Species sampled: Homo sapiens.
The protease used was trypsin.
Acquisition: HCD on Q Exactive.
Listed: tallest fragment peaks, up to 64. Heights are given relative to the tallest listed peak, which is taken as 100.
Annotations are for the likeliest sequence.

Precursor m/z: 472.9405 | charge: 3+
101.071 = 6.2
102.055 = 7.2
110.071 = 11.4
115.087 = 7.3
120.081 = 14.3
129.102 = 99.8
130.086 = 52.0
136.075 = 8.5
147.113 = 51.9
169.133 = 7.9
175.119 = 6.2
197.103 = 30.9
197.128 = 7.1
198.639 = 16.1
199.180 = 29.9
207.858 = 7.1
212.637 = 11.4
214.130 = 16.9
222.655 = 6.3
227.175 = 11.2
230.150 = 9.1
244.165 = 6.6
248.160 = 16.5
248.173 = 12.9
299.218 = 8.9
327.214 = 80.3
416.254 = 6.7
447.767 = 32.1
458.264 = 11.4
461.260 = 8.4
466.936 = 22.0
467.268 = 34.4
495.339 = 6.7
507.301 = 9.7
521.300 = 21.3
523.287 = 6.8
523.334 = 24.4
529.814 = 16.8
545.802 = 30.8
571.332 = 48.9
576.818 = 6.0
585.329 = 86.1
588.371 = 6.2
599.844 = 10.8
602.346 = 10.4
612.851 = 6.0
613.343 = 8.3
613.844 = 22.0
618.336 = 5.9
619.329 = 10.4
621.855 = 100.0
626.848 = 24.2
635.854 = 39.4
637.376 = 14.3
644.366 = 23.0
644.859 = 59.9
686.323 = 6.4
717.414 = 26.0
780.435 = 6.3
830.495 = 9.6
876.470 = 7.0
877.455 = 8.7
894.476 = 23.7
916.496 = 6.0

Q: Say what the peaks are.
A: 147.11 -> y(1) +K; 248.16 -> y(2) +T; 523.29 -> y(4) +FQ; 780.44 -> y(6) +TR; 894.48 -> y(7) +N; 545.80 -> y(9)(2+) +PV; 602.35 -> y(10)(2+) +I; 214.13 -> b(2) +GR; 327.21 -> b(3) +I; 212.64 -> b(4)(2+) +P; 523.33 -> b(5) +V; 637.38 -> b(6) +N; 447.77 -> b(8)(2+) +TR; 521.30 -> b(9)(2+) +F; 585.33 -> b(10)(2+) +Q; 635.85 -> b(11)(2+) +T; 129.10 -> y(1)-H2O; 130.09 -> y(1)-NH3; 230.15 -> y(2)-H2O; 876.47 -> y(7)-H2O; 877.46 -> y(7)-NH3; 197.10 -> b(2)-NH3; 576.82 -> b(10)-NH3(2+); 626.85 -> b(11)-H2O(2+); 299.22 -> a(3); 495.34 -> a(5); 466.94 -> precursor-H2O(3+); 467.27 -> precursor-NH3(3+); 169.13 -> int(PV-CO); 197.13 -> int(PV); 101.07 -> Imm-Q; 120.08 -> Imm-F

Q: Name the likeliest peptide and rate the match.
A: GRIPVNTRFQTK
Posterior probability: 0.99